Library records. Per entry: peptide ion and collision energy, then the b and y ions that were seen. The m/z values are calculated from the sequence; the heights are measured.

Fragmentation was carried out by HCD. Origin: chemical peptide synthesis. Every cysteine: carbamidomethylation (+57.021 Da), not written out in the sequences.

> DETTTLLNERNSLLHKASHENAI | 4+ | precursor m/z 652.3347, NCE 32
132.1019 22 y1
203.1390 10 y2
245.0768 100 b2
317.1819 6 y3
346.1245 13 b3
503.7569 13 y9++
560.2989 4 y10++
583.2834 4 y5
649.3449 18 y17+++
687.0396 24 y18+++
717.3784 4 y13++
720.7222 33 y19+++
721.0381 44 b19+++
741.3526 6 y7
754.4047 23 y20+++
788.0873 34 y21+++
869.4420 10 b15++
869.4476 10 y8
916.9717 7 y16++
973.5137 11 y17++
1006.5065 8 y9
1080.5796 7 y19++

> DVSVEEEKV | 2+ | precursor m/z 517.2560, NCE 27
118.0863 2 y1
215.1026 35 b2
246.1812 7 y2
302.1347 8 b3
317.1581 1 y5++
366.6924 1 y6++
375.2238 5 y3
401.2031 2 b4
410.2083 3 y7++
458.7166 1 b8++
459.7426 1 y8++
504.2664 6 y4
530.2457 1 b5
633.3090 25 y5
659.2883 1 b6
732.3774 13 y6
788.3309 1 b7
819.4094 100 y7
916.4258 1 b8

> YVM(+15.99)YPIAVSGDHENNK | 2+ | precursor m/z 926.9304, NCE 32
263.1390 31 b2
410.1744 100 b3
573.2377 7 b4
640.8151 16 y12++
641.3002 33 y5
900.3806 32 y8
999.4490 24 y9
1070.4861 28 y10
1183.5702 11 y11
1280.6229 78 y12
1443.6863 16 y13

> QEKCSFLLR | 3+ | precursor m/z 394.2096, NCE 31
175.1190 36 y1
201.1472 4 y3++
288.2030 67 y2
386.2034 2 b3
401.2871 100 y3
462.2602 3 y7++
548.3555 24 y4
635.3875 14 y5
795.4182 13 y6

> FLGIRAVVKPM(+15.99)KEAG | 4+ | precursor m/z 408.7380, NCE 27
147.0764 3 y2
261.1598 4 b2
324.6547 9 y6++
388.7022 1 y7++
401.2289 1 y11+++
404.2140 1 y4
431.2653 1 b4
438.2364 1 y8++
438.9236 3 y12+++
457.9308 100 y13+++
495.6254 51 y14+++
495.9585 35 b13+++
523.2892 1 y10++
551.2494 1 y5
648.3021 9 y6
657.8818 1 y12++
686.3925 1 y13++
776.3971 1 y7
875.4655 1 y8

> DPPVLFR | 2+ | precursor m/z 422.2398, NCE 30
175.1190 6 y1
213.0870 9 b2
310.1397 2 b3
316.2000 10 y5++
322.1874 3 y2
364.7263 10 y6++
409.2082 1 b4
435.2714 12 y3
522.2922 1 b5
534.3398 13 y4
631.3926 100 y5
728.4454 1 y6